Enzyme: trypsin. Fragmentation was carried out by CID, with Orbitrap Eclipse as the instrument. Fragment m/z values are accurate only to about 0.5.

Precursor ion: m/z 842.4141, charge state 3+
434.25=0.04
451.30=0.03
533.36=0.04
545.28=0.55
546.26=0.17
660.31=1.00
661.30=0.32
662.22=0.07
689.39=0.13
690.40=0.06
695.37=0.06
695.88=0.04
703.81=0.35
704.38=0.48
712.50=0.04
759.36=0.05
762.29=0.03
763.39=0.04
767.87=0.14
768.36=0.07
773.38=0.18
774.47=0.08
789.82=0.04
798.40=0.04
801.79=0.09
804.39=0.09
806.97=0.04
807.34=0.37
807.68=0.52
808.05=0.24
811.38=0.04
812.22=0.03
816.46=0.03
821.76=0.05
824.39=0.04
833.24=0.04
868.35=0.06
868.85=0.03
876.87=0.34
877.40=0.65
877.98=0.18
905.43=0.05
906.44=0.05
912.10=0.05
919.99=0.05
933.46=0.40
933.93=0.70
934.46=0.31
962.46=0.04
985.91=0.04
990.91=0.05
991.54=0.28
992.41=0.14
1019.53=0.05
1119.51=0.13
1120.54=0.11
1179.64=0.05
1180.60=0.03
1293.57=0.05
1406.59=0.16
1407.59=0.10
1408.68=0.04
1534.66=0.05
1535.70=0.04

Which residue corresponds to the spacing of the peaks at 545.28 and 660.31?
Gap 115.03: aspartate (D), residue mass 115.03.

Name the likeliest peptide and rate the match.
[TMTpro]-EVGVDTGGC[Carbamidomethyl]NIQFAIDPTDGR (confidence 99%)

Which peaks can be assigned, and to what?
y5	545.28
y6	660.31
y7	773.38
y10	1119.51
b1	434.25
b2	533.36
b4	689.39
b5	804.39
b6	905.43
b7	962.46
b8	1019.53
b9	1179.64
b10	1293.57
b11	1406.59
b11++	703.81
b12	1534.66
b12++	767.87
b14++	877.40
b15++	933.93
b16++	990.91
y15-H2O++	801.79
y9 or a8	991.54
y5 isotope	546.26
y6 isotope	661.30
b4 isotope	690.40
y7 isotope	774.47
y10 isotope	1120.54
b9 isotope	1180.60
b11 isotope	1407.59
b12 isotope	1535.70

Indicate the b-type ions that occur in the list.
b1, b2, b4, b5, b6, b7, b8, b9, b10, b11, b12, b14, b15 and b16.